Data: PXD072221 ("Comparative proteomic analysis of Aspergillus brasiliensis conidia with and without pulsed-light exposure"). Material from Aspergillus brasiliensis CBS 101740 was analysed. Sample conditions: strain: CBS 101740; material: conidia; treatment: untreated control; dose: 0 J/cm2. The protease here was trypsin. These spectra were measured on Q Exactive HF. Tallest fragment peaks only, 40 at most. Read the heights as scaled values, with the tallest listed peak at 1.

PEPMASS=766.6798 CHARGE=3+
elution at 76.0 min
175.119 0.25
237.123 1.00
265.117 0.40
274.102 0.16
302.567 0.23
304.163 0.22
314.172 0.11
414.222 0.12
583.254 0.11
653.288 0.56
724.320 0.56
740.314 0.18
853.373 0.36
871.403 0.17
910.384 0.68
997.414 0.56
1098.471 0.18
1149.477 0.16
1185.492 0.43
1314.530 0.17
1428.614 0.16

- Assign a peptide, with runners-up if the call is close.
  TYAGYMAILESTSGEAGYEER
Reliability: 99%

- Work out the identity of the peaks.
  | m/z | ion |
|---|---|
| 237.123 | a2 |
| 910.384 | y8 |
| 997.414 | y9 |
| 724.320 | y6 |
| 653.288 | y5 |
| 1185.492 | y11 |
| 265.117 | b2 |
| 853.373 | y7 |
| 175.119 | y1 |
| 304.163 | y2 |
| 740.314 | b7-H2O |
| 1098.471 | y10 |
| 871.403 | b8 |
| 1314.530 | y12 |
| 274.102 | int SGE |

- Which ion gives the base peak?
  The peak at m/z 237.123 is the ion a2, which here means the first 2 residues (TY), charge 1+, minus CO.

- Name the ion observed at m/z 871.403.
  Identity of m/z 871.403: b8 - the first 8 residues (TYAGYMAI), charge 1+.

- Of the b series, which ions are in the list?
  b2 and b8.

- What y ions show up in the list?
  y1, y2, y5, y6, y7, y8, y9, y10, y11 and y12.